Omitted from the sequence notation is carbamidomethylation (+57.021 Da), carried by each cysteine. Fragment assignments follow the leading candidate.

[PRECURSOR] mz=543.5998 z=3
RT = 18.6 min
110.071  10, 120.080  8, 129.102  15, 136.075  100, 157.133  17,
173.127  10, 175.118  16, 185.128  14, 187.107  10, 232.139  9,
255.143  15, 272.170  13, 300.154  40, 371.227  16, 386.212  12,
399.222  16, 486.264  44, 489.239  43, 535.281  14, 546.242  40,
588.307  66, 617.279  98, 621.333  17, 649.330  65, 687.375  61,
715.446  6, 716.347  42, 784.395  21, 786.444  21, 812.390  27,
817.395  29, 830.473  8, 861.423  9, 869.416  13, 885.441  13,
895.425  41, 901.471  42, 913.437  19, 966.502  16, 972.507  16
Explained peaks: 136.075 = Y immonium, 175.118 = y(1), 255.143 = y(2)-17, 272.170 = y(2), 386.212 = y(3), 486.264 = b(4), 546.242 = y(4), 617.279 = y(5), 621.333 = a(5), 649.330 = b(5), 716.347 = y(6), 784.395 = a(6), 812.390 = b(6), 817.395 = y(7), 885.441 = a(7), 895.425 = b(7)-18, 913.437 = b(7)
Match: RSLEYYTVACNPR, probability 99%
Mods: only the fixed ones
Formula: C70H109N21O22S
Theoretical neutral mass: 1627.7777 Da
Error: -0.1 ppm
Precursor neutral mass: 1627.778 Da
Order taken from the database: R1-E4

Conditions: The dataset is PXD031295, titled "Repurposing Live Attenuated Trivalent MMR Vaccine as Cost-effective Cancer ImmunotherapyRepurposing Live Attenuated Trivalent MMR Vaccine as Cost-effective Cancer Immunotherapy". Sample origin: Mus musculus. The study tests whether intratumoral injection of the trivalent live attenuated measles, mumps and rubella vaccine controls tumors in syngeneic mouse models of hepatocellular and colorectal cancer. Subcutaneous Hepa 1-6 tumors treated with PBS or MMR were harvested at day 28, formalin-fixed and paraffin-embedded, and profiled by transcriptomics and label-free proteomics. enzyme=trypsin. MS used: Orbitrap Exploris 480.